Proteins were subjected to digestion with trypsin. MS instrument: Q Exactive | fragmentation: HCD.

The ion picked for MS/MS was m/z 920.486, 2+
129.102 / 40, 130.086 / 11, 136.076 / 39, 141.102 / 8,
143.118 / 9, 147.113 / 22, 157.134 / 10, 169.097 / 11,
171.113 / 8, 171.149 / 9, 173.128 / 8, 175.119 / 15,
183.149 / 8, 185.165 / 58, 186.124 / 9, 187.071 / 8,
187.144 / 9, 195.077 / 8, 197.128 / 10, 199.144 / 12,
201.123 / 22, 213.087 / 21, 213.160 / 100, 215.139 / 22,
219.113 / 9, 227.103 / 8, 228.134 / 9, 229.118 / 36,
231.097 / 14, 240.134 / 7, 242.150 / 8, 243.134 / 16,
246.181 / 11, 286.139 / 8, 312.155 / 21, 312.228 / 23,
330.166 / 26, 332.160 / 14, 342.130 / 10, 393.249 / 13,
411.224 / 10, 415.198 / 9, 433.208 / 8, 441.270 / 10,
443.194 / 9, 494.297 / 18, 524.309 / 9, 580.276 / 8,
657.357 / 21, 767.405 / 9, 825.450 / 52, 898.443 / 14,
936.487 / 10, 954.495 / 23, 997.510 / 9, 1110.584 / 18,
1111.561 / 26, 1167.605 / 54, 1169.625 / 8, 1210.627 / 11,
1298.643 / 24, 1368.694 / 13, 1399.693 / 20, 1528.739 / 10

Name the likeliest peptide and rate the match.
IVVETMGGVEPAYTFVK, confident

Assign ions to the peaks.
y1-H2O (129.102) | y1-NH3 (130.086) | Y immonium (136.076) | int(PA-CO) (141.102) | y1 (147.113) | int(PA) (169.097) | int(VV-CO) (171.149) | a2 (185.165) | int(VV) (199.144) | int(VE-CO) (201.123) | b2 (213.160) | int(EP) (227.103) | int(VE) (229.118) | y2 (246.181) | int(GVE) (286.139) | int(VET-H2O) (312.155) | b3 (312.228) | int(VET) (330.166) | int(PAY) (332.160) | y3 (393.249) | int(PAYT) (433.208) | b4 (441.270) | y4 (494.297) | b5-H2O (524.309) | int(PAYTF) (580.276) | y5 (657.357) | y7 (825.450) | y8-H2O (936.487) | y8 (954.495) | b10-H2O (997.510) | y10 (1110.584) | y11 (1167.605) | y12 (1298.643) | y13 (1399.693) | y14 (1528.739)
Looks chimeric with: ETELGTVNVMTGIYTGR (2+, m/z 920.96): y1 (175.119) | b2 (231.097) | y7 (767.405) | y8 (898.443) | y10 (1111.561) | y11 (1210.627) | y13 (1368.694)